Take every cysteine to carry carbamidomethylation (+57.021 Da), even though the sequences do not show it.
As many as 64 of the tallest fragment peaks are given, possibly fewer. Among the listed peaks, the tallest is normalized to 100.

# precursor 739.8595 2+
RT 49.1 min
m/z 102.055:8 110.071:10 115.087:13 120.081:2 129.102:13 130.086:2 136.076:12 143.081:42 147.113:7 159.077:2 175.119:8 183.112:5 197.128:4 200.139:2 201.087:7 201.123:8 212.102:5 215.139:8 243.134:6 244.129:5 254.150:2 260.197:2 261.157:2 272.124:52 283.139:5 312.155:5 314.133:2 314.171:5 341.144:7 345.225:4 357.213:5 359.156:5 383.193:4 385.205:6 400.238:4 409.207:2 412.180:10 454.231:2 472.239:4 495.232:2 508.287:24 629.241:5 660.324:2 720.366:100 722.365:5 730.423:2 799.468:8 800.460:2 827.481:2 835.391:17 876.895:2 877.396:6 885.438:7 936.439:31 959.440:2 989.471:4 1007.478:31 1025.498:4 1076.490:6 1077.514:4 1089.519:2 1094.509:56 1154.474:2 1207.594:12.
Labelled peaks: 175.119 = y1, 345.225 = y3, 508.287 = y4, 720.366 = y6, 835.391 = y7, 936.439 = y8, 1007.478 = y9, 1094.509 = y10, 1207.594 = y11, 143.081 = b2, 272.124 = b3, 385.205 = b4, 472.239 = b5, 989.471 = y9-H2O, 1076.490 = y10-H2O, 454.231 = b5-H2O, 115.087 = a2, 244.129 = a3, 357.213 = a4, 159.077 = internal-SA, 183.112 = internal-LS-H2O, 201.087 = internal-AE, 201.123 = internal-LS, 215.139 = internal-EL-CO, 243.134 = internal-EL, 314.133 = internal-TDP, 314.171 = internal-AEL, 102.055 = E immonium, 136.076 = Y immonium
Putative IDs:
#1 AAELSATDPDYGIR	high, 99%
Chemical formula: C63H99N17O24 | Calculated mass: 1477.7049 Da | Precursor error: -0.3 ppm | Intensity explained: 77% | Cleavages seen: 10 of 13 | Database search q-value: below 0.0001 | Protein: Catalase (A0A7M7QCG1) | Location: 352-365 | Species: Nasonia vitripennis

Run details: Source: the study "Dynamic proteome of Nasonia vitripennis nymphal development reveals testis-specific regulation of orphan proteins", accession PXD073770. Organism(s): Nasonia vitripennis. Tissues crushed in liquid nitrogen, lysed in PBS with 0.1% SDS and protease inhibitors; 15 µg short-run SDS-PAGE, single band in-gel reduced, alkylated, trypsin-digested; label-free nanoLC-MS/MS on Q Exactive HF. The digest was prepared with trypsin. Instrument of acquisition: Q Exactive HF.